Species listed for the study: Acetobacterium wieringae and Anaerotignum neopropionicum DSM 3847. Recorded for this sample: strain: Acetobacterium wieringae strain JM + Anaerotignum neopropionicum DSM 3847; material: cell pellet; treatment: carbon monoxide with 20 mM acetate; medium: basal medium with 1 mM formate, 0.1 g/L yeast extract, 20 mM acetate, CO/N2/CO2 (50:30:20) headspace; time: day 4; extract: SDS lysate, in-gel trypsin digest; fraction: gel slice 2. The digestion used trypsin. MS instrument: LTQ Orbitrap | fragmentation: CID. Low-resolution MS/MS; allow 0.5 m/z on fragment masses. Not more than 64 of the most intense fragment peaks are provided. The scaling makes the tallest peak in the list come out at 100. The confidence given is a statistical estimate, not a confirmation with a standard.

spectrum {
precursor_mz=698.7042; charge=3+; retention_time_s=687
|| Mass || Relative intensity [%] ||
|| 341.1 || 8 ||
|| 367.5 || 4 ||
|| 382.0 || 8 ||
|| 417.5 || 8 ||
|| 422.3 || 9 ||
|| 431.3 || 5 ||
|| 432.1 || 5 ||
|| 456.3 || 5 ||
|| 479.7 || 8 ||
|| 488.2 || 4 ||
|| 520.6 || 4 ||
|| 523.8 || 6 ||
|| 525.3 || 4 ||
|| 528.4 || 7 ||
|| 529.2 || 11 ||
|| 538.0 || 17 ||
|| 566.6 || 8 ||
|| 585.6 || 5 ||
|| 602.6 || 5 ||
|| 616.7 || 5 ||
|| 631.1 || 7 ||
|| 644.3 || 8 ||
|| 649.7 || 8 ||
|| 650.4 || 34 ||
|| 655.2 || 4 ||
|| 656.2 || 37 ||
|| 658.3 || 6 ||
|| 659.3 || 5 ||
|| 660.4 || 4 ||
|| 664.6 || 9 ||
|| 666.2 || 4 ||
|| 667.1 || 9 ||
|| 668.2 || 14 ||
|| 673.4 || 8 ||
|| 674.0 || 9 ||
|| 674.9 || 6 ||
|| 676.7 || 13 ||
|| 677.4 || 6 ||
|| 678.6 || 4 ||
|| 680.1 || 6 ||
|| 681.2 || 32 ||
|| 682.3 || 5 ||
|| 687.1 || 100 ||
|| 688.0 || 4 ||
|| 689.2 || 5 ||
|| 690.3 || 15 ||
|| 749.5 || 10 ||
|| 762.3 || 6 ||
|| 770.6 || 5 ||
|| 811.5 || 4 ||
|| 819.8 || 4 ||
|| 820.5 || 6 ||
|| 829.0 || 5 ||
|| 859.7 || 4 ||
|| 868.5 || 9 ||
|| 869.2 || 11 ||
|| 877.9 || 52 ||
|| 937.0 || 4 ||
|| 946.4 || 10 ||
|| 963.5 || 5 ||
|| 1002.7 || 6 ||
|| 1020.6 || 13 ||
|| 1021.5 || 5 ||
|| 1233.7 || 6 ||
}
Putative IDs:
- ERNKPHVNVGTIGHVDHGK	very high
Chemical formula: C89H144N32O27; Calculated monoisotopic mass: 2093.0879 Da; Mass error: +1.4 ppm; Explained intensity: 36%; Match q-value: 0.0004; Measured neutral mass: 2093.091 Da; Residues whose order the peaks leave open: E1-K4, P5-H6, N8-V9, T11-I12, G13-H14, H17-G18
Peak assignments: b6²⁺ = 382.0; y4 = 456.3; b4 = 528.4; b9-H2O²⁺ or b9-NH3²⁺ = 529.2; b9²⁺ = 538.0; b10²⁺ = 566.6; b18³⁺ = 650.4; b12-H2O²⁺ = 664.6; y13²⁺ = 667.1; b12²⁺ = 673.4; y7 = 749.5; b6 = 762.3; b14²⁺ = 770.6; b16-H2O²⁺ = 868.5; b16²⁺ = 877.9; b17²⁺ or y9-NH3 = 946.4; y9 = 963.5; y10 = 1020.6; y10 13C = 1021.5; y12 = 1233.7